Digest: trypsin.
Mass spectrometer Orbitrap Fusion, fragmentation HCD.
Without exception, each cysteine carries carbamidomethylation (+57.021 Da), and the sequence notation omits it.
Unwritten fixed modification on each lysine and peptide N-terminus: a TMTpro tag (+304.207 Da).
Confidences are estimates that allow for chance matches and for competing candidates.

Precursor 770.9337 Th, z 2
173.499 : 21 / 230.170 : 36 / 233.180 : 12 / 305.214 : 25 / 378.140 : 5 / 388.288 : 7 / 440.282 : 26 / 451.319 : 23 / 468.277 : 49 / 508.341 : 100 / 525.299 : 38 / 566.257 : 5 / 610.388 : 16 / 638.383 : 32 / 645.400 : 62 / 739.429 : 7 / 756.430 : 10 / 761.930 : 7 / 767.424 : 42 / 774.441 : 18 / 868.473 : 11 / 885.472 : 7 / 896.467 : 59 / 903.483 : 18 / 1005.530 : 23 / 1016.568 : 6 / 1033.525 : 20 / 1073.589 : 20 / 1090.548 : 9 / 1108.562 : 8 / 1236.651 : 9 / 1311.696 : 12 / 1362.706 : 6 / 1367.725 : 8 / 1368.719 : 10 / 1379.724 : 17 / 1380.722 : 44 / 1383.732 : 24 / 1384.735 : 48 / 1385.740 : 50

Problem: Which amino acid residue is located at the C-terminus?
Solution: Lysine, i.e. K.

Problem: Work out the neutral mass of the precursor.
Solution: Computed: 1539.853 Da. Method: (m/z − 1.00728) × 2.

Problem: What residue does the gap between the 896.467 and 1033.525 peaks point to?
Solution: Between the peaks lies a gap of 137.058, matching histidine (H), for which the residue mass is 137.059.

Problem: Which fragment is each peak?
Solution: y1 = 451.319 | y2 = 508.341 | y3 = 645.400 | y4 = 774.441 | y5 = 903.483 | y6 = 1016.568 | y7 = 1073.589 | b1 = 468.277 | b2 = 525.299 | b3 = 638.383 | b4 = 767.424 | b5 = 896.467 | b6 = 1033.525 | b7 = 1090.548 | y4-H2O = 756.430 | y5-H2O = 885.472 | a1 = 440.282 | a3 = 610.388 | a4 = 739.429 | a5 = 868.473 | a6 = 1005.530 | parent-H2O++ = 761.930 | intact tag = 305.214

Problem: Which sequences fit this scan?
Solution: YGIEEHGK 0.99

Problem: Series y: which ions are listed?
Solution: y1, y2, y3, y4, y5, y6 and y7.

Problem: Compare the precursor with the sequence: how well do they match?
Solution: Taking 770.9344 as the calculated m/z, the error equals -0.9 ppm.

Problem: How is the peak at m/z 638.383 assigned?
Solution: At m/z 638.383: b3, corresponding to the first 3 residues (YGI), charge 1+.

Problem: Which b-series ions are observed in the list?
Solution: b1, b2, b3, b4, b5, b6 and b7.